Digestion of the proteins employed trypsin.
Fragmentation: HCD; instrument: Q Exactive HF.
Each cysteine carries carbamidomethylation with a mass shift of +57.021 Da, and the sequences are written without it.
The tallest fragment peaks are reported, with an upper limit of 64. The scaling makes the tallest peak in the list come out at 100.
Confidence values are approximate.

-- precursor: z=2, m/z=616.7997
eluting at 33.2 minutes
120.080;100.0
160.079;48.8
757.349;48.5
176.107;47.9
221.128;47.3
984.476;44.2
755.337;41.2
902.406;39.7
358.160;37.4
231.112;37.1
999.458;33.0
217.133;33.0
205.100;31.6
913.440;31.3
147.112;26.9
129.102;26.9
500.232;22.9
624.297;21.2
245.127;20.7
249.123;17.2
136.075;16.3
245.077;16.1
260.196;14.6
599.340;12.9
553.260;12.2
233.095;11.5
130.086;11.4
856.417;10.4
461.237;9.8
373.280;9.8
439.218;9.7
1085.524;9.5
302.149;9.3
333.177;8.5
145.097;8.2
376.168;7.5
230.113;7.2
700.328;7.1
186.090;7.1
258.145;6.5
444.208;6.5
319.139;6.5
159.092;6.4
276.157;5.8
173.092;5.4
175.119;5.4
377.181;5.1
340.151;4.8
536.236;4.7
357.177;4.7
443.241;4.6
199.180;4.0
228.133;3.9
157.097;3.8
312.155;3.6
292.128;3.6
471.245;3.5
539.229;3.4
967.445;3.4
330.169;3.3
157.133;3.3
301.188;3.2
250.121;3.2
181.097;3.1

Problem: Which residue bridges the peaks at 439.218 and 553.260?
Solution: The gap is 114.042, which matches asparagine (N), residue mass 114.043.

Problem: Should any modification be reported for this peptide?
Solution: None to report.

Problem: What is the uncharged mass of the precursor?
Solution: That works out to 1231.585 Da: (m/z − 1.00728) × 2.

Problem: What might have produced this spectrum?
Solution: FTAGVGFNYEK
Est. probability: 99%

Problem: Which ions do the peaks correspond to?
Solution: 120.080 = imm F | 129.102 = y1-H2O | 130.086 = y1-NH3 | 136.075 = imm Y | 145.097 = internal TA-CO | 147.112 = y1 | 157.097 = internal GV | 173.092 = internal TA | 221.128 = a2 | 228.133 = internal AGV | 230.113 = internal TAG | 231.112 = b2-H2O | 249.123 = b2 | 258.145 = y2-H2O | 276.157 = y2 | 302.149 = b3-H2O | 319.139 = internal GFN | 377.181 = b4 | 439.218 = y3 | 536.236 = y4-NH3 | 553.260 = y4 | 700.328 = y5 | 757.349 = y6 | 856.417 = y7 | 913.440 = y8 | 967.445 = y9-NH3 | 984.476 = y9 | 1085.524 = y10

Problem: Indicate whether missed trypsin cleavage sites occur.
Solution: None present.